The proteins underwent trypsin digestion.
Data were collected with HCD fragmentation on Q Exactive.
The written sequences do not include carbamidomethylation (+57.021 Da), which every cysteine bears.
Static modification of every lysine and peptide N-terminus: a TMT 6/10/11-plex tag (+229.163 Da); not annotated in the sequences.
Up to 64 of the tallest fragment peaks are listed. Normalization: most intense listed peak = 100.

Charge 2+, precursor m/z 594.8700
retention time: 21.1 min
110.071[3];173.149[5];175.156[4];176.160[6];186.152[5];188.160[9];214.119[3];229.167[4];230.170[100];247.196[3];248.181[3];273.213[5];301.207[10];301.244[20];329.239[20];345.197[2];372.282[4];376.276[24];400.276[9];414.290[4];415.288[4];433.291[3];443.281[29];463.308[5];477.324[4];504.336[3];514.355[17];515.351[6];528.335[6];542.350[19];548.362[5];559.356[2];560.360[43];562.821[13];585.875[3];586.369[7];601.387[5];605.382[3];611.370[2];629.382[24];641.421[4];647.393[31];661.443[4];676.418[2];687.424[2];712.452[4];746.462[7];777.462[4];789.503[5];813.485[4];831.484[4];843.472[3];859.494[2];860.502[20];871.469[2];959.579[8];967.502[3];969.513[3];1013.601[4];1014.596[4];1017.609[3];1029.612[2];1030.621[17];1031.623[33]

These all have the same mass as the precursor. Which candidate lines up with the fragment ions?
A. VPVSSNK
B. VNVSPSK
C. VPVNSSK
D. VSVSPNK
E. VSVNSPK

B (VNVSPSK). How many b and y ions does each candidate match? 3 for A, 10 for B, 4 for C, 3 for D and 5 for E.

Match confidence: 0.99
Assigned peaks: 214.12 (internal NV) | 230.17 (whole tag) | 301.24 (a1) | 329.24 (b1) | 376.28 (y1) | 415.29 (a2) | 443.28 (b2) | 463.31 (y2) | 514.36 (a3) | 542.35 (b3) | 560.36 (y3) | 601.39 (a4) | 611.37 (b4-H2O) | 629.38 (b4) | 647.39 (y4) | 746.46 (y5) | 843.47 (y6-NH3) | 860.50 (y6)